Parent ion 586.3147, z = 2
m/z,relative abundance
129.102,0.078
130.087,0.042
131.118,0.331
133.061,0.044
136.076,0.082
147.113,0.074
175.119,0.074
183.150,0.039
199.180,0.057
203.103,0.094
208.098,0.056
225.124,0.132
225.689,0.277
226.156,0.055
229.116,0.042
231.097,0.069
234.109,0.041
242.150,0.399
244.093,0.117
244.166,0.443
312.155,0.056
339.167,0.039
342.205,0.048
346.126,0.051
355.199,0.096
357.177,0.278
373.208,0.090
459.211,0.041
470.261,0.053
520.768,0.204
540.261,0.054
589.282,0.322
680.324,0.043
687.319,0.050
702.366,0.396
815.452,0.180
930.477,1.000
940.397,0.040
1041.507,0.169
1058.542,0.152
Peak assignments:
129.102: y1-H2O
130.087: y1-NH3
147.113: y1
225.124: b2-NH3
226.156: y2-H2O
242.150: b2
244.093: QD internal
244.166: y2
339.167: b3-H2O
342.205: DIL internal
346.126: SEE internal
355.199: y3-H2O
357.177: b3
373.208: y3
459.211: LSEE internal
470.261: b4
520.768: y9-H2O++
589.282: y5
702.366: y6
815.452: y7
930.477: y8
1041.507: y9-NH3
1058.542: y9
Matches: {"IQDILSEEPK": "secure"}
Mass error: +1.4 ppm
Matched intensity: 75%
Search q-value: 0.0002
Measured neutral mass: 1170.615 Da

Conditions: Proteins were subjected to digestion with trypsin. The mass spectrometer used was Orbitrap Exploris 240, with HCD as the fragmentation method.